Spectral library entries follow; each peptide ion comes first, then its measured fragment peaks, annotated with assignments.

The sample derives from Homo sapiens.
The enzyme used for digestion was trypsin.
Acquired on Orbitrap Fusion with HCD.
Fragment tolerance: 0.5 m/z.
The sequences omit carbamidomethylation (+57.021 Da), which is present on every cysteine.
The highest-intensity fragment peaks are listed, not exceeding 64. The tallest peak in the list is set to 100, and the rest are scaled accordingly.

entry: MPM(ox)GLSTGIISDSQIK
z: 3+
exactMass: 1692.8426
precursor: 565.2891
MZ: [120.1, 129.1, 130.1, 147.1, 201.2, 216.1, 229.1, 230.2, 238.0, 300.2, 349.7, 387.3, 411.4, 415.2, 418.2, 438.4, 457.3, 458.3, 475.4, 494.2, 500.3, 501.3, 518.4, 526.8, 527.4, 528.3, 528.9, 529.9, 531.0, 547.0, 548.0, 549.0, 550.0, 553.2, 555.8, 556.4, 560.9, 569.5, 585.4, 586.3, 590.4, 647.4, 664.5, 672.4, 673.4, 677.4, 678.4, 679.3, 682.4, 683.4, 692.1, 740.6, 749.0, 773.4, 781.5, 790.5, 791.4, 792.5, 873.3, 874.7, 904.5, 905.5, 1009.7, 1010.6]
RelativeIntensity: [12, 18, 10, 15, 10, 10, 24, 11, 10, 11, 10, 21, 11, 9, 10, 11, 25, 13, 14, 15, 9, 10, 14, 25, 46, 12, 46, 30, 18, 67, 35, 10, 9, 11, 11, 27, 17, 12, 14, 14, 27, 9, 10, 11, 16, 100, 30, 10, 21, 9, 12, 12, 15, 19, 17, 43, 52, 20, 10, 10, 28, 14, 12, 14]
label: [null, null, null, "y1", "a2", null, "b2", null, null, null, null, null, null, "b4-H2O", null, null, null, null, "y4", null, "b10-H2O 2+", null, null, null, null, null, null, null, null, null, null, null, null, null, null, null, null, null, null, null, "y5", null, null, null, null, "y6", "y6 13C", null, null, null, null, null, null, null, null, "y7", "b8", "b8 13C", null, null, "b9", "b9 13C", null, null]
Assignment confidence: 0.95

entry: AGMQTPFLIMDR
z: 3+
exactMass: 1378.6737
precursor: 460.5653
MZ: [119.0, 120.1, 129.1, 130.0, 136.1, 137.1, 147.1, 159.1, 175.2, 184.1, 199.1, 215.1, 217.1, 218.2, 227.2, 230.1, 244.1, 245.1, 251.2, 273.1, 290.2, 311.2, 315.3, 317.1, 318.3, 345.0, 349.2, 361.1, 384.2, 393.3, 404.3, 407.0, 408.0, 409.8, 413.1, 421.2, 422.1, 424.0, 424.9, 425.9, 426.9, 429.4, 439.3, 440.3, 442.3, 443.2, 471.2, 489.2, 514.9, 520.3, 534.3, 535.3, 551.4, 568.4, 586.4, 629.4, 639.4, 640.3, 647.4, 648.4, 715.4, 733.3, 794.5, 891.5]
RelativeIntensity: [15, 64, 18, 29, 100, 16, 22, 16, 48, 36, 22, 11, 23, 17, 18, 13, 23, 19, 49, 12, 15, 21, 15, 12, 14, 11, 17, 13, 16, 13, 11, 15, 12, 11, 13, 89, 16, 17, 26, 21, 12, 14, 11, 12, 23, 20, 15, 23, 14, 12, 100, 21, 13, 11, 13, 12, 11, 14, 51, 17, 15, 19, 16, 18]
label: [null, "imm F", "b2", null, null, null, null, null, "y1", null, null, null, null, null, null, null, null, null, null, null, "y2", null, null, null, null, null, null, null, null, null, null, null, null, null, null, "y3", "y3 13C", "b8 2+", null, null, null, null, null, null, null, null, null, "b5", null, null, "y4", "y4 13C", null, null, "b6", "y5-H2O", null, null, "y5", "y5 13C", null, "b7", "y6", "y7"]
Assignment confidence: 0.99